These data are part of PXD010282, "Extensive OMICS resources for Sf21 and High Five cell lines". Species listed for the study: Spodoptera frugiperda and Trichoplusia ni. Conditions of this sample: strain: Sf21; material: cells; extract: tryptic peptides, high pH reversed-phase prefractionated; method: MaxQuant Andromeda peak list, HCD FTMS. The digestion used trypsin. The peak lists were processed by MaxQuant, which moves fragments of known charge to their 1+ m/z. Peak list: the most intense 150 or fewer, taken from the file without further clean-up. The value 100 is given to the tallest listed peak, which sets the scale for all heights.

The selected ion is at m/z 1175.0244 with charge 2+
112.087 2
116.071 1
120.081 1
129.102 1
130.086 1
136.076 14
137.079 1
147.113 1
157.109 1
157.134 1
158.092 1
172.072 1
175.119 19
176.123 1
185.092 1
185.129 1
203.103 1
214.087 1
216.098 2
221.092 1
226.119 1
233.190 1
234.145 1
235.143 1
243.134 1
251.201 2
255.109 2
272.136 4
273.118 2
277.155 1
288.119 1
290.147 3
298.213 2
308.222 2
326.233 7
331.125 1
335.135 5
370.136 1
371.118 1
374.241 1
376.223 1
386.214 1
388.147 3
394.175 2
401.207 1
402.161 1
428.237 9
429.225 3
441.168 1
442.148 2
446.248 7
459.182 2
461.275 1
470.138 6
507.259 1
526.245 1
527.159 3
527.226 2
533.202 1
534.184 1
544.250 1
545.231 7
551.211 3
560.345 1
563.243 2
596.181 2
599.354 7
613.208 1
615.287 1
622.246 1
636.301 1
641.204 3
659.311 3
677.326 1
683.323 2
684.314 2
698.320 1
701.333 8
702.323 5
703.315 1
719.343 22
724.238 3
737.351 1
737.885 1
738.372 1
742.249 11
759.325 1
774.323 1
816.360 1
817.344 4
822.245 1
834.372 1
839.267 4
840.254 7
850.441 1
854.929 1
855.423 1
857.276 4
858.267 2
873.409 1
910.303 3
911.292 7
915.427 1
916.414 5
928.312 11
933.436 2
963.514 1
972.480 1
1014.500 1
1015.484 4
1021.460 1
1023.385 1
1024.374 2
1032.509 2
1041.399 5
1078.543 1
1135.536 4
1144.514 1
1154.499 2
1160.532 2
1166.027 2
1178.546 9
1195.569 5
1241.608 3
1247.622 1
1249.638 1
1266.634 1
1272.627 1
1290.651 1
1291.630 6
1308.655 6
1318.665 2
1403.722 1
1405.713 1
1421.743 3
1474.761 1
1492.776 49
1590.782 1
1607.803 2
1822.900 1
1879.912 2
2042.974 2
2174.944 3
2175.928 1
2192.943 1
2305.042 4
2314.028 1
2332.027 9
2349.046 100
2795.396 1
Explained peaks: precursor at 2349.046, y13 at 1492.776, y6 at 719.343, y1 at 175.119, imm Y at 136.076, b8 at 928.312, b6 at 742.249, y10-NH3 at 1178.546, y3-H2O at 428.237, y6-H2O at 701.333, b7-NH3 at 840.254, y3 at 446.248, b8-NH3 at 911.292, y11-NH3 at 1291.630, b3 at 470.138, y11 at 1308.655, y8-NH3 at 916.414, y10 at 1195.569, internal-YGN at 335.135, y6-NH3 at 702.323, b9 at 1041.399, b7 at 857.276, y9-NH3 at 1015.484, b7-H2O at 839.267, y2-H2O at 272.136, y7-NH3 at 817.344, b5 at 641.204, y2 at 290.147, b8-H2O at 910.303, b19 at 2174.944, b6-H2O at 724.238, b4 at 527.159, internal-GNTD at 388.147, y12 at 1421.743, y3-NH3 at 429.225, y9 at 1032.509, internal-NT at 216.098, y14 at 1607.803, y17 at 1879.912, imm R-NH3 at 112.087, precursor-H2O(2+) at 1166.027, a3 at 442.148, internal-AII at 298.213, b9-NH3 at 1024.374, y18 at 2042.974, y2-NH3 at 273.118, y8 at 933.436, y7 at 834.372, internal-NTDA at 402.161, y15(2+) at 854.929, internal-TDA at 288.119, internal-AI at 185.129, y16 at 1822.900, imm Y 13C at 137.079, y1 13C at 176.123, y12-H2O at 1403.722, internal-AIIY at 461.275, internal-IY at 277.155, internal-GN at 172.072, y14-NH3 at 1590.782, internal-AI-CO at 157.134, y5-NH3 at 615.287, y7-H2O at 816.360, b18-H2O(2+) at 1021.460, y8-H2O at 915.427, y13-NH3(2+) at 738.372, y1-NH3 at 158.092, y13-H2O(2+) at 737.885, y4-NH3 at 544.250, y13-H2O at 1474.761, internal-TDAI at 401.207, y9-H2O at 1014.500, internal-NTD at 331.125, internal-IYV at 376.223, y1-H2O at 157.109, b9-H2O at 1023.385, y15(2+) 13C at 855.423, internal-YG at 221.092, y11-H2O at 1290.651, a5 at 613.208
Top candidate: C[Pyro-carbamidomethyl]YYGNTDAIIYVVDSADRDR (confidence 75%)
Observed mass: 2348.034 Da